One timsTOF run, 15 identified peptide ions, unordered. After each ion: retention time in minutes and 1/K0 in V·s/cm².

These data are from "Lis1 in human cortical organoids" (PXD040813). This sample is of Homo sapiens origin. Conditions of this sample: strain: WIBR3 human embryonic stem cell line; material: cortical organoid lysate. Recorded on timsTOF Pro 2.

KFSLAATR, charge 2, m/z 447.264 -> 1/K0 0.781, RT 13.9 min
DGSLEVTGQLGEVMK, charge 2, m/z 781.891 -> 1/K0 0.992, RT 57.6 min
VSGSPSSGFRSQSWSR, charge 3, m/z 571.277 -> 1/K0 0.798, RT 22.5 min
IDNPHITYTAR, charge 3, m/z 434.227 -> 1/K0 0.738, RT 22.2 min
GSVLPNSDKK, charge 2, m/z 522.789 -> 1/K0 0.815, RT 5.7 min
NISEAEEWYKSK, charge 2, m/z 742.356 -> 1/K0 0.993, RT 31.3 min
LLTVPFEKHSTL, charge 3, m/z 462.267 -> 1/K0 0.792, RT 49.7 min
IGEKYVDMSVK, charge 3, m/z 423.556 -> 1/K0 0.740, RT 30.4 min
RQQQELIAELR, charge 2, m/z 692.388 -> 1/K0 0.988, RT 21.8 min
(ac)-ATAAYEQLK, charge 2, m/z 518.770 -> 1/K0 0.836, RT 40.8 min
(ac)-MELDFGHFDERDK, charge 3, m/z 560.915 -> 1/K0 0.786, RT 58.4 min
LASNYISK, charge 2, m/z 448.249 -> 1/K0 0.765, RT 15.2 min
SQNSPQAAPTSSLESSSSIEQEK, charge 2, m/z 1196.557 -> 1/K0 1.209, RT 33.2 min
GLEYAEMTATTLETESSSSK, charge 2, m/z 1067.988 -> 1/K0 1.158, RT 55.9 min
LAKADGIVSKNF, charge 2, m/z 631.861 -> 1/K0 0.923, RT 29.3 min